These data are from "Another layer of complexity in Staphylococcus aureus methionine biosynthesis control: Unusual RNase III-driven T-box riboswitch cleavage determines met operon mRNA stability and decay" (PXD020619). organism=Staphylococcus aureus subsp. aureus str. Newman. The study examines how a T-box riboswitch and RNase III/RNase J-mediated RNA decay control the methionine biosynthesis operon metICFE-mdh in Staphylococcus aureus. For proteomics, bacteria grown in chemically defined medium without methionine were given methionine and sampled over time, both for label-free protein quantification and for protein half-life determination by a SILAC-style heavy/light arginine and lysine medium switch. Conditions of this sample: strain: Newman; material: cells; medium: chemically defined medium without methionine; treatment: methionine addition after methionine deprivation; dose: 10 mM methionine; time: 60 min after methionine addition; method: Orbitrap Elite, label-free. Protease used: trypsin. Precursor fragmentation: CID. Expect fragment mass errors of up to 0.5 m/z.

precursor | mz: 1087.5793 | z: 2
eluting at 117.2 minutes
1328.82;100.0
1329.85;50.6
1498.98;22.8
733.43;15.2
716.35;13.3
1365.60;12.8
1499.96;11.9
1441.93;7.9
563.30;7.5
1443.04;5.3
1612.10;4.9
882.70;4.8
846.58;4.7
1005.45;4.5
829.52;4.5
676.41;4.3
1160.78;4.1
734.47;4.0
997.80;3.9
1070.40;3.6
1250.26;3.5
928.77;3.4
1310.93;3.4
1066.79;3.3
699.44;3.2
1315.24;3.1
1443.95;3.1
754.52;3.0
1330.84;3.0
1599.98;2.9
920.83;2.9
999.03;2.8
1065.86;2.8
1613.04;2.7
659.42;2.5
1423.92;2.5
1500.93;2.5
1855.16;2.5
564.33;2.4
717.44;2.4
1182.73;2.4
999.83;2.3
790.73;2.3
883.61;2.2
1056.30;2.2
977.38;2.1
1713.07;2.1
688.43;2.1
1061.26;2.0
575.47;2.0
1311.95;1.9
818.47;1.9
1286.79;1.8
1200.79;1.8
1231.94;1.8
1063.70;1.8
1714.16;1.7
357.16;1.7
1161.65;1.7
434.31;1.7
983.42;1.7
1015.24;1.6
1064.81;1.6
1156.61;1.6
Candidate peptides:
- [Carbamidomethyl]-YVNELGLPAYDAHVLTLTK: fairly confident, 85%
Molecular formula: C100H156N24O30
Monoisotopic mass: 2173.1419 Da
Intensity explained: 76%
Bonds covered: 10 of 18
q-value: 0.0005
From protein: Aspartyl/glutamyl-tRNA(Asn/Gln) amidotransferase subunit B (gatB, A6QIC7)
Position in protein: 303-321
Order not shown by the fragments: Y1-V2, P8-Y10, A12-V14, T16-K19
Peak labels: {"y12": 1328.82, "y12 M+1": 1329.85, "y14": 1498.98, "b6": 733.43, "b6-NH3": 716.35, "y14 M+1": 1499.96, "y13": 1441.93, "b4": 563.30, "y13 M+1": 1443.04, "y15": 1612.10, "y8": 882.70, "b7": 846.58, "b7-NH3": 829.52, "b5": 676.41, "b6 M+1": 734.47, "y9": 997.80, "y12-H2O": 1310.93, "b14": 1599.98, "y15 M+1": 1613.04, "b5-NH3": 659.42, "y13-H2O": 1423.92, "y17": 1855.16, "b4 M+1": 564.33, "b6-NH3 M+1": 717.44, "y8 M+1": 883.61, "b15": 1713.07, "y5": 575.47, "y12-H2O M+1": 1311.95, "b15 M+1": 1714.16, "b3": 434.31}